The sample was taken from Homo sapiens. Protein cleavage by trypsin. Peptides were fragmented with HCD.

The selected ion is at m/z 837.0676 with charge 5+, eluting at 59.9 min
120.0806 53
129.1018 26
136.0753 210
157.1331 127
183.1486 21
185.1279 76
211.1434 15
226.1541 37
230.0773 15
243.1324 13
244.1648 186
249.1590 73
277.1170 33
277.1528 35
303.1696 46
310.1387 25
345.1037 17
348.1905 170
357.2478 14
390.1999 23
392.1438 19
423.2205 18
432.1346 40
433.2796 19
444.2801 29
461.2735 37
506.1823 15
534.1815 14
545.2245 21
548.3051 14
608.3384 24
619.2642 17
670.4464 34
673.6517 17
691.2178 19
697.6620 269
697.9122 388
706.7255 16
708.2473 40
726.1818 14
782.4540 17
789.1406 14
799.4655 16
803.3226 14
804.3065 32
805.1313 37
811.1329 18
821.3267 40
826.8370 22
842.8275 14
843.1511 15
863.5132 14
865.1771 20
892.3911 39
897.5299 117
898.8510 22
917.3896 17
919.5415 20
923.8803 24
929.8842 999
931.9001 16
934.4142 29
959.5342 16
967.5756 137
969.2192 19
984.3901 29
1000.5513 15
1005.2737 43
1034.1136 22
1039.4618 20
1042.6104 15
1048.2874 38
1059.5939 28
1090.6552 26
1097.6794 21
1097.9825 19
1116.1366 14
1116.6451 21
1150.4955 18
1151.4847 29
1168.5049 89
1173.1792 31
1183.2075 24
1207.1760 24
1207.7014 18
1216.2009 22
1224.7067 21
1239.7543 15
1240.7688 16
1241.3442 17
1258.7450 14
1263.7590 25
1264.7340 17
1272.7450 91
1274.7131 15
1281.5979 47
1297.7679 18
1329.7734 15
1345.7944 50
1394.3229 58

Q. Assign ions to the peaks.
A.
- y2 +PK, 244.1648
- y3 +L, 357.2478
- y4 +S, 444.2801
- y6 +LI, 670.4464
- y16++, 919.5415
- y18++ +TK, 1034.1136
- y19++ +L, 1090.6552
- y21++ +GK, 1183.2075
- y21+++, 789.1406
- y22++ +I, 1239.7543
- y22+++, 826.8370
- y23+++ +D, 865.1771
- y24++ +P, 1345.7944
- y24+++, 897.5299
- y25++ +P, 1394.3229
- y25+++, 929.8842
- y26+++ +L, 967.5756
- y27+++ +I, 1005.2737
- y28+++ +E, 1048.2874
- b2 +AL, 185.1279
- b3 +Y, 348.1905
- b4 +L, 461.2735
- b5 +S, 548.3051
- b8 +DND, 892.3911
- b9 +F, 1039.4618
- b10 +E, 1168.5049
- b11 +I, 1281.5979
- y1-H2O, 129.1018
- y2-H2O, 226.1541
- b10-H2O, 1150.4955
- b10-NH3, 1151.4847
- a2, 157.1331
- a4, 433.2796
- internal LP-CO, 183.1486
- internal LP, 211.1434
- internal DN, 230.0773
- internal EI, 243.1324
- internal LY-CO, 249.1590
- internal FE, 277.1170
- internal LY, 277.1528
- internal PPD, 310.1387
- internal DND, 345.1037
- internal FEI, 390.1999
- internal DFE, 392.1438
- internal LPPD, 423.2205
- internal SDND, 432.1346
- internal PPDIGK, 608.3384
- F immonium, 120.0806
- Y immonium, 136.0753

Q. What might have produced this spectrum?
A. {"ALYLSDNDFEILPPDIGKLTKLQILSLRDNDLISLPK": "confident, 99%"}

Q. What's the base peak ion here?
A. Ion y25+++ is the peak at m/z 929.8842: the last 25 residues (PPDIGKLTKLQILSLRDNDLISLPK), charge 3+.